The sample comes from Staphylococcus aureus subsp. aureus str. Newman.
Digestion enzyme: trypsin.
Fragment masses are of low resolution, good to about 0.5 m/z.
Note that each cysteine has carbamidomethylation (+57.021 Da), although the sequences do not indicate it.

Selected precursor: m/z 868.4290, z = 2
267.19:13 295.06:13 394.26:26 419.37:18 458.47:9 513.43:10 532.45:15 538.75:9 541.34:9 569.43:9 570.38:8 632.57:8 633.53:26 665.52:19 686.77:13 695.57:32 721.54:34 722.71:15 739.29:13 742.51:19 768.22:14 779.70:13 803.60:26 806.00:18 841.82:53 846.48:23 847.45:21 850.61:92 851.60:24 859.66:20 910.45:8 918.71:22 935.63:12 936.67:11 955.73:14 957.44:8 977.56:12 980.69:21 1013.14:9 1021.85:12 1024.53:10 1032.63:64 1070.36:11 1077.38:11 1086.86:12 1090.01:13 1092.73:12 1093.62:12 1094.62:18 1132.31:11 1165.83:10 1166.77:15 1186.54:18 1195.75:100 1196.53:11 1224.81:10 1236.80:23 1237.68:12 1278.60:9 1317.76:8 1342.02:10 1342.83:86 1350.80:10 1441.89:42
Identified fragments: y3 +YTK[Label:13C(6)15N(2)] 419.37 | y4 +L 532.45 | y5 +T 633.53 | y7 +GL 803.60 | y8 +D 918.71 | y9 +N 1032.63 | y10 +Y 1195.75 | y11 +F 1342.83 | y12 +V 1441.89 | y12++ 721.54 | b3 +YMV 394.26 | b4 +F 541.34 | b11 1317.76 | a2 267.19 | a4 513.43 | parent-H2O++ 859.66
Candidate: YMVFYNDGLTLYTK[Label:13C(6)15N(2)], 99%
Modifications: a heavy SILAC label on K14
Monoisotopic mass: 1734.8418 Da
Intensity explained: 40%
Bond coverage: 9 of 13
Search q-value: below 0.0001
From protein: Pyridoxamine 5'-phosphate oxidase N-terminal domain-containing protein (NWMN_2282, A0A0H3KET0)
Species: Staphylococcus aureus
Neutral mass: 1734.843 Da
Order not shown by the fragments: Y1-M2, G8-L9, Y12-K14